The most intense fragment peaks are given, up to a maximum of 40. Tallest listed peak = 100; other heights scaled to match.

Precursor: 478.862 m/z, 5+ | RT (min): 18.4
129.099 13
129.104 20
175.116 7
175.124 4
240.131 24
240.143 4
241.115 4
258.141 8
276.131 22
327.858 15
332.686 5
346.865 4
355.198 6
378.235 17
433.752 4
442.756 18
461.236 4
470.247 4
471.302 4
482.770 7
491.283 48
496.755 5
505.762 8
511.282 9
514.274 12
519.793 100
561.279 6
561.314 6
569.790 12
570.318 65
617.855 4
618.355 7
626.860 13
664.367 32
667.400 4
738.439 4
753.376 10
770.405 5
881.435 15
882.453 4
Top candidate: KEPPKEETAQLTGPEAGRKPAR, probability 0.99
Modified residues: none; Chemical formula: C102H172N32O34; Theoretical neutral mass: 2389.2714 Da; Cleavages seen: 11 of 21; Protein: Protein PRRC2A (PRRC2A, P48634); Residues: 883-904; Organism: Homo sapiens; Observed mass: 2389.274 Da; Order not fixed by the main ion series: K1-E2, P4-T8, A16-R18, K19-R22
Peak assignments: b2-H2O (240.131), b2 (258.141), y9+++ (327.858), y10+++ (346.865), b3 (355.198), y7++ (378.235), y8-H2O++ (433.752), y8++ (442.756), b8-H2O++ (461.236), b8++ (470.247), y4 (471.302), y9-NH3++ (482.770), y9++ (491.283), b9-H2O++ (496.755), b9++ (505.762), y10-NH3++ (511.282), y10++ (519.793), b10-NH3++ (561.279), b10++ (569.790), y11++ (570.318), y12-H2O++ (617.855), y12++ (626.860), y6-NH3 (667.400), y7-NH3 (738.439)

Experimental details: Sample origin: Homo sapiens. The peptides result from digestion with trypsin. Precursors were fragmented using HCD.